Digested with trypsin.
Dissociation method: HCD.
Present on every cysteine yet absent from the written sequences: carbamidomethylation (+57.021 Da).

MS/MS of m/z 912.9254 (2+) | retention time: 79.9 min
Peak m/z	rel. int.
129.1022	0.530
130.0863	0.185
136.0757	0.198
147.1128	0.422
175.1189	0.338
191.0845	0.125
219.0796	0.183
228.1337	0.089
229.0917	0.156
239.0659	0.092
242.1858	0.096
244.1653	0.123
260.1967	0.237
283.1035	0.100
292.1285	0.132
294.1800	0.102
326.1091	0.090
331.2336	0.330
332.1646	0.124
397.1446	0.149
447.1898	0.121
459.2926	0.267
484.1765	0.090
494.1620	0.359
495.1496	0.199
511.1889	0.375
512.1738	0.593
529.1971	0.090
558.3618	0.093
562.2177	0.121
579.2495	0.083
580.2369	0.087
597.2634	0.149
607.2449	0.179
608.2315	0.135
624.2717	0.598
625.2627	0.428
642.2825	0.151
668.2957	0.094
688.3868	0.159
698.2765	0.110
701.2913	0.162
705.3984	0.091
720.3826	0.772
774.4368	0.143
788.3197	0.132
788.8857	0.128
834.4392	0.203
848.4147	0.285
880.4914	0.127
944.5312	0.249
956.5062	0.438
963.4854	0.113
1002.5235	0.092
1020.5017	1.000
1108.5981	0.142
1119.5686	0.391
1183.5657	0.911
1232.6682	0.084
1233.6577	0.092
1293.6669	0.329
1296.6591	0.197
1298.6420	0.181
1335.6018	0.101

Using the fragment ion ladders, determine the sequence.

Precursor at m/z 912.9254 and 2+, hence neutral mass 1823.836 Da.

With water plus a proton (19.018) as the starting point, the y ladder from the C-terminus reads:
y1 147.1128: +128.0950 = K
y2 260.1967: +113.0839 = L/I
y3 331.2336: +71.0369 = A
y4 459.2926: +128.0590 = Q
y5 558.3618: +99.0692 = V
y6 705.3984: +147.0366 = M(+15.99)
y7 834.4392: +129.0408 = E
y8 963.4854: +129.0462 = E
y9 1020.5017: +57.0163 = G
y10 1183.5657: +163.0640 = Y
y11 1296.6591: +113.0934 = L/I
From the last y ion up to MH+: 528.18 = residues not identified by this step

b fragments, read from the N-terminus, starting with one proton (1.007):
b(n) 529.1971: +528.1898 = residues not identified by this step
b(n) 642.2825: +113.0854 = L/I

These singly charged ions give only part of the sequence: {528.1898}LYGEEM[+15.9949]VQALK. Mass does not tell L from I, so L stands for either.

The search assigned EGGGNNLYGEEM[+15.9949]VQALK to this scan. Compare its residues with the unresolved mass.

EGGGNN accounts for the 528.1898 gap (calc. 528.193).
Total: 1823.836 Da calculated, 1823.836 Da from the precursor.

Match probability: 0.99
Identified fragments:
| m/z | ion |
|---|---|
| 129.1022 | y1-H2O |
| 130.0863 | y1-NH3 |
| 136.0757 | immonium Y |
| 147.1128 | y1 |
| 228.1337 | internal NL |
| 229.0917 | internal NN |
| 242.1858 | y2-H2O |
| 260.1967 | y2 |
| 283.1035 | b4-H2O |
| 331.2336 | y3 |
| 397.1446 | b5-H2O |
| 459.2926 | y4 |
| 511.1889 | b6-H2O |
| 512.1738 | b6-NH3 |
| 529.1971 | b6 |
| 558.3618 | y5 |
| 624.2717 | b7-H2O |
| 625.2627 | b7-NH3 |
| 642.2825 | b7 |
| 705.3984 | y6 |
| 788.3197 | b8-NH3 |
| 834.4392 | y7 |
| 956.5062 | y9-CH4SO |
| 963.4854 | y8 |
| 1020.5017 | y9 |
| 1119.5686 | y10-CH4SO |
| 1183.5657 | y10 |
| 1296.6591 | y11 |